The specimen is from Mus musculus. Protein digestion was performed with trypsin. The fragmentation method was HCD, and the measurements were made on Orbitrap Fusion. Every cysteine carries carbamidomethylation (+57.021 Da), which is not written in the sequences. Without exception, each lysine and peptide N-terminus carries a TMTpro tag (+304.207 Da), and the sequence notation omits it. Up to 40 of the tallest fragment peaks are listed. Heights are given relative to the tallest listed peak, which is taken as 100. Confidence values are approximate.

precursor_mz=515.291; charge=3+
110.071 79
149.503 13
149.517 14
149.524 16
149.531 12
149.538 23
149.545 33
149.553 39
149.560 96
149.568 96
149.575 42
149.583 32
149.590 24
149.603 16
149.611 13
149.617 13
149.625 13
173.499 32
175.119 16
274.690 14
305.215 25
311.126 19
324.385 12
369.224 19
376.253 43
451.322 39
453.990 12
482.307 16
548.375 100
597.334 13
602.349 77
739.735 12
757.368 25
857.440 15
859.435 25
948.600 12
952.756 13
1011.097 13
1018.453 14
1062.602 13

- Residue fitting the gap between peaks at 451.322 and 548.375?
  The spacing comes out at 97.053. That corresponds to proline (P), residue mass 97.053.

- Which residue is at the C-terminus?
  Lysine [K].

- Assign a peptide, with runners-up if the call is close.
  APEPCHPK (0.95)

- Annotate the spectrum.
  451.322 = y1, 548.375 = y2, 274.690 = y2²⁺, 376.253 = b1, 602.349 = b3, 859.435 = b5, 110.071 = Imm-H, 305.215 = tag ion

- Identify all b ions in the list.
  b1, b3 and b5.

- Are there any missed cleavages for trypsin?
  Zero missed sites.

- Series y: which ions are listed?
  y1 and y2.